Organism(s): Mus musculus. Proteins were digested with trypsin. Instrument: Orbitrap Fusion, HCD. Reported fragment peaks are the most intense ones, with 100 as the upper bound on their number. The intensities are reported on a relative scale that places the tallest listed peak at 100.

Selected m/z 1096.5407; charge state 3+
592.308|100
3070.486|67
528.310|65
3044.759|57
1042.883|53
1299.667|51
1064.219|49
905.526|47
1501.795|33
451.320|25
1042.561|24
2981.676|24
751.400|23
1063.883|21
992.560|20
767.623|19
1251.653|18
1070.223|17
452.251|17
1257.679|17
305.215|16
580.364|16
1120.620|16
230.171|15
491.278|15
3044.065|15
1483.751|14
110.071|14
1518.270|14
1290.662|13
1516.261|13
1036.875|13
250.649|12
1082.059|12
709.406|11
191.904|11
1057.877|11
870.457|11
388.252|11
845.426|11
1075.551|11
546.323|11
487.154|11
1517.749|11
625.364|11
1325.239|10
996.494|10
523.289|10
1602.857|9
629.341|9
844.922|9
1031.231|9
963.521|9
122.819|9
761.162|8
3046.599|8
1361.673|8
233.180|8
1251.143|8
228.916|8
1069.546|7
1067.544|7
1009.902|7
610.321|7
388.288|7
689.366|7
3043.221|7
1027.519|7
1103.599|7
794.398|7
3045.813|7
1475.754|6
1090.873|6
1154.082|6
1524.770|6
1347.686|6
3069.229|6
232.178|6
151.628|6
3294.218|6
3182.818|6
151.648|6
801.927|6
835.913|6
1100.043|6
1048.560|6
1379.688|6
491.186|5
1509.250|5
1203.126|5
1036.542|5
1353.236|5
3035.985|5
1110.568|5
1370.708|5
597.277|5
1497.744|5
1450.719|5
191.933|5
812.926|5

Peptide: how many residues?
The peptide has 25 residues.

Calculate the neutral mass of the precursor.
3286.600 Da [(m/z − 1.00728) × 3].

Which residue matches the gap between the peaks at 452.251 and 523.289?
With a residue mass of 71.037, alanine (A) matches the gap of 71.038.

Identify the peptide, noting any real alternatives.
[TMTpro]-M[Oxidation]AS[Phospho]PPPSGPPSAAHTPFHQSPVEEK[TMTpro] (near certain, 98%)

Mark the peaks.
110.071  imm. H
305.215  whole tag
451.320  y1
452.251  b1
523.289  b2
580.364  y2
592.308  b3-H3PO4
597.277  internal-PFHQS
629.341  y8++
689.366  b4-H3PO4
709.406  y3
751.400  y10++
794.398  b14-H3PO4++
801.927  y11++
844.922  b15-H3PO4++
845.426  b15-H3PO4++ M+1
870.457  y12++
905.526  y5
992.560  y6
1027.519  b8-H3PO4
1063.883  precursor-H3PO4+++
1064.219  precursor-H3PO4+++ M+1
1082.059  y17++
1090.873  precursor-NH3+++
1103.599  y7-NH3
1110.568  y18++
1120.620  y7
1154.082  y19++
1251.143  y21++
1251.653  y21++ M+1
1257.679  y8
1290.662  y22-H2O++
1299.667  y22++
1379.688  b12-H3PO4
1450.719  b13-H3PO4
1501.795  y10
1602.857  y11

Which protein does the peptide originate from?
Microtubule-associated protein 1A (Map1a, Q9QYR6), residues 989 to 1013.

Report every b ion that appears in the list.
b1 and b2.